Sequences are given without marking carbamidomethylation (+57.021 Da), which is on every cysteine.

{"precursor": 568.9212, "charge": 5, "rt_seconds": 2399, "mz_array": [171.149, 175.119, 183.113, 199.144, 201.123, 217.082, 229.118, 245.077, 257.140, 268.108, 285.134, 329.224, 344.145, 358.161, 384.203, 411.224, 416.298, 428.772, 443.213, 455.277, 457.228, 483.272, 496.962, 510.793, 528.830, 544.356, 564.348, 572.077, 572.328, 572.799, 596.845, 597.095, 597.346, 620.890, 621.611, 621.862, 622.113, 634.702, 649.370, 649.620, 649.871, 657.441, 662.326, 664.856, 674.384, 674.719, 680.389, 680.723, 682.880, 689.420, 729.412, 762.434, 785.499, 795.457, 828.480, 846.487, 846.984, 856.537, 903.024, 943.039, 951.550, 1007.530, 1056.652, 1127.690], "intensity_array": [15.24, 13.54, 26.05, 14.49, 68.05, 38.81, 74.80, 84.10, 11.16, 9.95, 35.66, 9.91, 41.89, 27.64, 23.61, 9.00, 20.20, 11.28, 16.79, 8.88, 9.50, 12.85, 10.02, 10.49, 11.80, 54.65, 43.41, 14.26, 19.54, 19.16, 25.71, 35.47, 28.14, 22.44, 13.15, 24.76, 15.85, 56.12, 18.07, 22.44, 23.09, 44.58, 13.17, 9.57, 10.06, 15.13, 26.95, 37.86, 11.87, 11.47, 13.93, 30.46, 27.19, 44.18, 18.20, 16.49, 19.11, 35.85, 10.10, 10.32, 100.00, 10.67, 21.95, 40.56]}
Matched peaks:
171.149 internal VV-CO
175.119 y(1)
199.144 internal VV
201.123 a(2)
217.082 internal DE-CO
229.118 b(2)
245.077 internal DE
257.140 internal FH-CO
285.134 internal FH
329.224 y(5)^2
344.145 internal DEV
358.161 b(3)
384.203 internal VFH
416.298 y(3)
428.772 y(7)^2
443.213 internal DEVV
457.228 b(4)
483.272 internal VVFH
528.830 y(9)^2
544.356 y(4)
564.348 y(10)^2
620.890 y(11)^2
634.702 y(17)^3
657.441 y(5)
662.326 internal PLGEQH
680.389 y(18)^3
680.723 y(18)^3+i
689.420 y(12)^2
729.412 y(19)^3
762.434 y(20)^3
785.499 y(6)
795.457 y(21)^3
828.480 y(22)^3
846.487 y(15)^2
846.984 y(15)^2+i
856.537 y(7)
903.024 y(16)^2
943.039 y(17)-NH3^2
951.550 y(17)^2
1056.652 y(9)
1127.690 y(10)
Putative peptide: IDEVVVFHPLGEQHIASIAQIQLKR (prob. 99%)
Formula: C129H210N36O36
Calculated mass: 2839.5708 Da
Taxon: Escherichia coli
Neutral mass: 2839.570 Da
Stretches of unproven order: I1-D2, G11-Q13, S17-I18, L23-K24

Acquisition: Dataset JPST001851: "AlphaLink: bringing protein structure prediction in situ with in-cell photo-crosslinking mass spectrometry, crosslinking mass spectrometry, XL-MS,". Species sampled: Escherichia coli. Escherichia coli K12 cells were grown with the photo-reactive amino acid photo-leucine and UV crosslinked in vivo; the membrane fraction was digested and crosslinked peptides enriched by strong cation exchange and size-exclusion chromatography. The crosslinks serve as distance restraints for AlphaLink, a modified AlphaFold2 that integrates experimental contacts into structure prediction. Photo-leucine labelled E. coli UV-crosslinked in cells; membrane enrichment, SDS-PAGE in-gel trypsin digestion, SCX then SEC fractionation; C18 nanoLC on Orbitrap Fusion Lumos, DDA, decision-tree HCD, Orbitrap MS2. Experimental condition: run type: fraction series; strain: K12; material: cells; treatment: photo-leucine labelling and in-cell UV crosslinking; dose: 0.75 mM photo-leucine; time: 22 h growth; medium: M9 minimal medium with 0.2% glucose; extract: membrane fraction, crosslinked peptides enriched by SCX and SEC; fraction: SCX20_SEC6. Proteins were digested with trypsin. Spectra were acquired on Orbitrap Fusion Lumos.